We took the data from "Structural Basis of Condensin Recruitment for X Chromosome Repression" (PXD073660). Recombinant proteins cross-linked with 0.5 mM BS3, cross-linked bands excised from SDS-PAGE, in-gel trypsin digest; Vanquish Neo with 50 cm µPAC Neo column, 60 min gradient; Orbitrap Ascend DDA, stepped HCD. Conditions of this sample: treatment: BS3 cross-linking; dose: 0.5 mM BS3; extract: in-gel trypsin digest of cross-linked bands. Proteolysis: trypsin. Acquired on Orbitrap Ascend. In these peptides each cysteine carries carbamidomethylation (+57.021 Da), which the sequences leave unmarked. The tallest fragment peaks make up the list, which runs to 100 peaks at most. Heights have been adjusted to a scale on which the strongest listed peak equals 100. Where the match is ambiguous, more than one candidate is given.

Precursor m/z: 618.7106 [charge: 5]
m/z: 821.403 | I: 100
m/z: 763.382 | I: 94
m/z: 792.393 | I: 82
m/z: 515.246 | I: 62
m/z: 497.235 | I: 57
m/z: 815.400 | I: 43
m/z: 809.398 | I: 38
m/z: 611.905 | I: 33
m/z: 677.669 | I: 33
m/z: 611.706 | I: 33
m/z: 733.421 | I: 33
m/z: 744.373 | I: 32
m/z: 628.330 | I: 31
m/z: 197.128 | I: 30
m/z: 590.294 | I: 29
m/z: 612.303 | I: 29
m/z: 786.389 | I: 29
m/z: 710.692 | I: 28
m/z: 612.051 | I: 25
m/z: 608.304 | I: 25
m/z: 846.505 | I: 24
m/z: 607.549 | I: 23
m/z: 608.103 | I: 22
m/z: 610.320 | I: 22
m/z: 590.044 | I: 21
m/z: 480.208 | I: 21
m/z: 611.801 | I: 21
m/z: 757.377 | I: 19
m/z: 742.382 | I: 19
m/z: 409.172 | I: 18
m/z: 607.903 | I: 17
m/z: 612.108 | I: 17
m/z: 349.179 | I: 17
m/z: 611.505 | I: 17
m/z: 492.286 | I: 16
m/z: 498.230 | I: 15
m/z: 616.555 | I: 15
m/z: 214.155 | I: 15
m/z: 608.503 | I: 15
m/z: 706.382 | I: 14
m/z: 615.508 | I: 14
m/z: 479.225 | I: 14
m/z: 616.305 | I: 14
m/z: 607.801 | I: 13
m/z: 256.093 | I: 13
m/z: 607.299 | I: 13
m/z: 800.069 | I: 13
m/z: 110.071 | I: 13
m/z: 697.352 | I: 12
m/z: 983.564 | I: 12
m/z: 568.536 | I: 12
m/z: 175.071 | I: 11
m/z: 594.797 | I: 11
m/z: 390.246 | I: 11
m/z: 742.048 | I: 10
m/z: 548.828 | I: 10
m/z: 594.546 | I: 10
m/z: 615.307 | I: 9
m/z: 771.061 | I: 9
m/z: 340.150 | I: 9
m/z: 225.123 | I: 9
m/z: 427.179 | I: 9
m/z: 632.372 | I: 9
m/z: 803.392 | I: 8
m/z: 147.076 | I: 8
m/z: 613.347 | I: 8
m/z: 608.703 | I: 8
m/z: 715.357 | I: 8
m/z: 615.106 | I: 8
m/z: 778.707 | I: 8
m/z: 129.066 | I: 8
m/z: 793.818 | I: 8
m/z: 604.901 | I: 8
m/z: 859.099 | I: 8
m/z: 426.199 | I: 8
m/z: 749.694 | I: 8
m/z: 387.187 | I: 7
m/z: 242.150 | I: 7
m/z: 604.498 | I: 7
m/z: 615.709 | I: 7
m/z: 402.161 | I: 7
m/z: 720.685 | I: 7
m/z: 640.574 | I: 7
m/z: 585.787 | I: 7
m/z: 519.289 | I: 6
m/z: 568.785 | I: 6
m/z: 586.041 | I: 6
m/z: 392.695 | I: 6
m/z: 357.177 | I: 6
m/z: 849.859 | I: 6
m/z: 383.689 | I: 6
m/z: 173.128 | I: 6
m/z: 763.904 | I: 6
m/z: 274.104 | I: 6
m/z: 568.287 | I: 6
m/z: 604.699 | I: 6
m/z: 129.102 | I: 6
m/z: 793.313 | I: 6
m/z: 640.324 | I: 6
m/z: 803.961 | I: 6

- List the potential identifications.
  * QIDSALSSGTVM(ox)RDSNGEEIHLTLESRK - 0.99

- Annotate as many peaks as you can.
  imm H: 110.071
y(1)-H2O+: 129.102
SS-CO internal: 147.076
SS internal: 175.071
a(2)+: 214.155
b(2)-NH3+: 225.123
b(2)+: 242.150
DSA-H2O internal: 256.093
DSA internal: 274.104
b(3)-NH3+: 340.150
b(3)+: 357.177
IDSA internal: 387.187
y(3)+: 390.246
b(4)-H2O+: 426.199
b(4)-NH3+: 427.179
y(8)++: 492.286
b(5)-H2O+: 497.235
b(5)+: 515.246
y(4)+: 519.289
y(9)++: 548.828
b(6)-H2O+: 610.320
y(10)++: 613.347
precursor-H2O^5: 615.106
precursor-NH3^5: 615.307
precursor-NH3^5 isotope: 615.508
precursor-NH3^5 2nd isotope: 615.709
b(6)+: 628.330
y(5)+: 632.372
y(17)+++: 677.669
b(7)-H2O+: 697.352
y(12)++: 706.382
y(18)+++: 710.692
b(7)+: 715.357
y(6)+: 733.421
y(19)+++: 744.373
y(20)+++: 763.382
y(21)+++: 792.393
y(22)+++: 821.403
y(7)+: 846.505
y(23)+++: 859.099
y(8)+: 983.564

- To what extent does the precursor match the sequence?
  Computed m/z 618.7092, giving +2.3 ppm error.

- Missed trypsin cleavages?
  Uncut after R13 and R27; total 2.

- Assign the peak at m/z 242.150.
  At m/z 242.150 the ion is b(2)+, which denotes the first 2 residues (QI), charge 1+.